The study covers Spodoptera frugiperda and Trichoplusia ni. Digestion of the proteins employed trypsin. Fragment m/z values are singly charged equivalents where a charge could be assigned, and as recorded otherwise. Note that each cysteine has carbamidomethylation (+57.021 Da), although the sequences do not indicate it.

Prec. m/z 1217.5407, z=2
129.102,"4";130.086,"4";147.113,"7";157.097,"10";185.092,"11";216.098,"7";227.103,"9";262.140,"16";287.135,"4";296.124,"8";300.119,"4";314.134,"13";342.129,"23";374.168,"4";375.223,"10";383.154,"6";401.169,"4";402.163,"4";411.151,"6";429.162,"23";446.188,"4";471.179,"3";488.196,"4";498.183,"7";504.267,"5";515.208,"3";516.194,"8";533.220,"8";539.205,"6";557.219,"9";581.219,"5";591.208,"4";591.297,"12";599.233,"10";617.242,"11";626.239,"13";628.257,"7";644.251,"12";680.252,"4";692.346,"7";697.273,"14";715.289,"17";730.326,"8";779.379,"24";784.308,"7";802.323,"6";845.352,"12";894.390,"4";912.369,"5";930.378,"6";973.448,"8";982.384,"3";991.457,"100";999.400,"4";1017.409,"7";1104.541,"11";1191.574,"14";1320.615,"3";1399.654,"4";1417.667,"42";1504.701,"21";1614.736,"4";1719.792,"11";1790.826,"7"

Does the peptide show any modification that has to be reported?
Nope.

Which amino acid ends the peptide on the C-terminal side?
Lysine, symbol K.

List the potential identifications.
- SPEDSQASQSPESLPDSTSEIDK (confidence 99%)

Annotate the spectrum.
147.113 -> y1, 262.140 -> y2, 375.223 -> y3, 504.267 -> y4, 591.297 -> y5, 692.346 -> y6, 779.379 -> y7, 991.457 -> y9, 1104.541 -> y10, 1191.574 -> y11, 1320.615 -> y12, 1417.667 -> y13, 1504.701 -> y14, 1719.792 -> y16, 1790.826 -> y17, 185.092 -> b2, 314.134 -> b3, 429.162 -> b4, 516.194 -> b5, 644.251 -> b6, 715.289 -> b7, 802.323 -> b8, 930.378 -> b9, 1017.409 -> b10, 129.102 -> y1-18, 130.086 -> y1-17, 973.448 -> y9-18, 1399.654 -> y13-18, 1614.736 -> y15-18, 296.124 -> b3-18, 411.151 -> b4-18, 498.183 -> b5-18, 626.239 -> b6-18, 697.273 -> b7-18, 784.308 -> b8-18, 912.369 -> b9-18, 999.400 -> b10-18, 157.097 -> a2, 401.169 -> a4, 488.196 -> a5, 216.098 -> internal SQ, 227.103 -> internal PE, 287.135 -> internal SQA, 300.119 -> internal PDS, 342.129 -> internal PED, 374.168 -> internal SQAS, 402.163 -> internal DSQA, 557.219 -> internal PEDSQ, 617.242 -> internal PDSTSE, 628.257 -> internal PEDSQA

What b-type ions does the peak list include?
b2, b3, b4, b5, b6, b7, b8, b9 and b10.

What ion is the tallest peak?
Peak m/z 991.457 -> y9: the last 9 residues (PDSTSEIDK), charge 1+.